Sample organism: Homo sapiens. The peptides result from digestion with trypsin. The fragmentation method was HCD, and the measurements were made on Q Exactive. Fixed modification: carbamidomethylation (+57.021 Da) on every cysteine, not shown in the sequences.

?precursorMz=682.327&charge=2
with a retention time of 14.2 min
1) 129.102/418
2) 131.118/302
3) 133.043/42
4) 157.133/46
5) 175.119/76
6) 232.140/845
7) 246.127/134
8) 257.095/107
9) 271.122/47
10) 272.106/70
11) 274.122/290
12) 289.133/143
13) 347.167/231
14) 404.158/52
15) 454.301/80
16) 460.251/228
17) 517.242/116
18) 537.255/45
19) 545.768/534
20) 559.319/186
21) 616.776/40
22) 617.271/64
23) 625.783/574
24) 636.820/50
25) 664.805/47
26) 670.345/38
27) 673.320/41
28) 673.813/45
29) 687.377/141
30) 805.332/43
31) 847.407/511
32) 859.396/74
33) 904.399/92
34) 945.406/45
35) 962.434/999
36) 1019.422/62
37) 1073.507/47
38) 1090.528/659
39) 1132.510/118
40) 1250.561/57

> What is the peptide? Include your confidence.
LCKDCQVIDGR - very strong, 99%

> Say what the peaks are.
175.119 y1 | 232.140 y2 | 347.167 y3 | 460.251 y4 | 559.319 y5 | 687.377 y6 | 847.407 y7 | 962.434 y8 | 1090.528 y9 | 545.768 y9^2 | 1250.561 y10 | 625.783 y10^2 | 274.122 b2 | 517.242 b4 | 805.332 b6 | 904.399 b7 | 1132.510 b9 | 670.345 y6-NH3 | 945.406 y8-NH3 | 1073.507 y9-NH3 | 537.255 y9-NH3^2 | 616.776 y10-H2O^2 | 617.271 y10-NH3^2 | 246.127 a2 | 673.320 parent-H2O^2 | 673.813 parent-NH3^2 | 289.133 int(CK) | 404.158 int(CKD) | 133.043 imm. C(cam)

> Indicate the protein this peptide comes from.
Tubulin polymerization-promoting protein (TPPP, O94811), residues 79 to 89.

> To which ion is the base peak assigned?
The peak at m/z 962.434 comes from y8, that is, the last 8 residues (DCQVIDGR), charge 1+.